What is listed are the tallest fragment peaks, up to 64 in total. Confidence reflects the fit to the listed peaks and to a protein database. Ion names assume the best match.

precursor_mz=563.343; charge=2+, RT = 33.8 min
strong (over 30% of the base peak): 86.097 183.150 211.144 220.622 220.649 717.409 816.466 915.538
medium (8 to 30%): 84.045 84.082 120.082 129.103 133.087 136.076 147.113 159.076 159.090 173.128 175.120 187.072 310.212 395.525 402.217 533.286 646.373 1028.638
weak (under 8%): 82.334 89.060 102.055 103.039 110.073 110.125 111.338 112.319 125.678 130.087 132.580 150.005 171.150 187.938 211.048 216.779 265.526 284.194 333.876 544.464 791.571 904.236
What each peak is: 175.120 [y1] | 533.286 [y4] | 646.373 [y5] | 717.409 [y6] | 816.466 [y7] | 915.538 [y8] | 1028.638 [y9] | 211.144 [b2] | 310.212 [b3] | 402.217 [y3-NH3] | 183.150 [a2] | 86.097 [L/I immonium] | 120.082 [F immonium]
Top candidate: PLVVAINPFR 99%
PTMs: none
Formula: C54H88N14O12
Monoisotopic mass: 1124.6706 Da
Share of listed intensity explained: 56%
Bond coverage: 7 of 9
Peptide ends: one end was not made by the enzyme
Order taken from the database: N7-F9

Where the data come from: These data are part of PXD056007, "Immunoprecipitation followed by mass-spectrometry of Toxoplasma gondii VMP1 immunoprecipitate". Organism of origin: Toxoplasma gondii RH. Sample details: strain: RH TIR1; material: tachyzoites grown in human foreskin fibroblasts; genotype: VMP1 auxin-inducible degron, HA-tagged; treatment: no auxin (IAA); time: 48 h post-infection; extract: anti-HA immunoprecipitate. Proteins were digested with trypsin. Which instrument and fragmentation? Q Exactive HF and HCD.